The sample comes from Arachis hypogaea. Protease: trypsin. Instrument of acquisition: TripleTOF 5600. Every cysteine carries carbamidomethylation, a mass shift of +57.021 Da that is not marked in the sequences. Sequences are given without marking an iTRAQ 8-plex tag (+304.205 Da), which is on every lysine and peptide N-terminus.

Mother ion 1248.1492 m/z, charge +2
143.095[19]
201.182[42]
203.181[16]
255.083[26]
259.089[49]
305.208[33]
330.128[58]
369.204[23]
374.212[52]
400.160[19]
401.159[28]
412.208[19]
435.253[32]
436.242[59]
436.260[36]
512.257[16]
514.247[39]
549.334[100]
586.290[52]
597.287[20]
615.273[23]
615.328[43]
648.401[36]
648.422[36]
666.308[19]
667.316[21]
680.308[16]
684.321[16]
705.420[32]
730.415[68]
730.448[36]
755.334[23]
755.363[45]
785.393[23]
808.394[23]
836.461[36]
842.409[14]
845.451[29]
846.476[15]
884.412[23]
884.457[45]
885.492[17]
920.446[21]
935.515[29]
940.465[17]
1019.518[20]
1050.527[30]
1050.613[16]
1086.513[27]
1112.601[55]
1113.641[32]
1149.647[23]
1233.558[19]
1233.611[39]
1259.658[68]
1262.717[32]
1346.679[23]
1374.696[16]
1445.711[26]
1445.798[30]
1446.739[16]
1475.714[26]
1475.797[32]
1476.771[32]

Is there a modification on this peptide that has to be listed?
No, nothing to report.

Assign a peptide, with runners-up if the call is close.
1. MLVGMVDVIFSDVAQPDQAR (confidence 99%)

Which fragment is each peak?
374.21  y3
436.26  b1
549.33  b2
586.29  y5
648.40  b3
705.42  b4
785.39  y7
836.46  b5
884.46  y8
935.52  b6
1086.51  y10
1149.65  b8
1233.56  y11
1262.72  b9
1346.68  y12
1445.71  y13

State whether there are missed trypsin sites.
It has none.

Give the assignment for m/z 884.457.
The ion y8 gives the peak at m/z 884.457; it corresponds to the last 8 residues (VAQPDQAR), charge 1+.